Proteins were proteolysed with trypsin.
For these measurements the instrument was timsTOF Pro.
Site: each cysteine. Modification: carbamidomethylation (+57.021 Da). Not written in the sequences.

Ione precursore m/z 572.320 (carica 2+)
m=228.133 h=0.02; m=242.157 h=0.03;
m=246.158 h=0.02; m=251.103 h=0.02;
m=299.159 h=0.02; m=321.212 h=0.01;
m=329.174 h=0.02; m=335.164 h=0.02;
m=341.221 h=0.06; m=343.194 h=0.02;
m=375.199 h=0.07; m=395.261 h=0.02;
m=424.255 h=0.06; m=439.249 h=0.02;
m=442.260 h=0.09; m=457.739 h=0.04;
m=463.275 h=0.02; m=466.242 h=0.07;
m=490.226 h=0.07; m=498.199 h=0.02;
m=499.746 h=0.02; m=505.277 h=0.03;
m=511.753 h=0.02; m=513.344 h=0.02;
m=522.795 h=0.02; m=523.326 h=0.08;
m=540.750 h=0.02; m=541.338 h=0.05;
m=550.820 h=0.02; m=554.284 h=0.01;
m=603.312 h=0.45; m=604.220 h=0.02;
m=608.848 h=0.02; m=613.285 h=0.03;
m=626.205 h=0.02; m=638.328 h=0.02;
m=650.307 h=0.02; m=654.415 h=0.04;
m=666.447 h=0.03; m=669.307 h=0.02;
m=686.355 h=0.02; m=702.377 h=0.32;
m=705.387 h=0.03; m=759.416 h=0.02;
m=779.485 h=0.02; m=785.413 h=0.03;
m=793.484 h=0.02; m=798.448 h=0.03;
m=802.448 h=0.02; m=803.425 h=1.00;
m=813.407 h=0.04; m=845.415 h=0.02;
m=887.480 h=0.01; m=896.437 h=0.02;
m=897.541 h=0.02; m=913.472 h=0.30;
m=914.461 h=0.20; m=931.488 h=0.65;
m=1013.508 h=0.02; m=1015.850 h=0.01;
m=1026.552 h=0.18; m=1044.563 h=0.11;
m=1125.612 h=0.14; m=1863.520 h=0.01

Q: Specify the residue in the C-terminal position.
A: R (arginine).

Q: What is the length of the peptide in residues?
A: Residue count: 10.

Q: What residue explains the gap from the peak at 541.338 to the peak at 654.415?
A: The two peaks differ by 113.077; this matches leucine or isoleucine (L/I), residue mass 113.084.

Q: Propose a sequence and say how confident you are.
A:
  VLQTVLDEAR [0.99]

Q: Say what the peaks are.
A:
- 246.158: y2
- 341.221: b3
- 375.199: y3
- 424.255: b4-H2O
- 442.260: b4
- 457.739: y8-NH3 2+
- 466.242: y8 2+
- 490.226: y4
- 513.344: a5
- 522.795: y9 2+
- 523.326: b5-H2O
- 541.338: b5
- 603.312: y5
- 654.415: b6
- 702.377: y6
- 785.413: y7-H2O
- 803.425: y7
- 913.472: y8-H2O
- 914.461: y8-NH3
- 931.488: y8
- 1026.552: y9-H2O
- 1044.563: y9

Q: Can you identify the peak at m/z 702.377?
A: What appears at m/z 702.377 is y6, namely the last 6 residues (VLDEAR), charge 1+.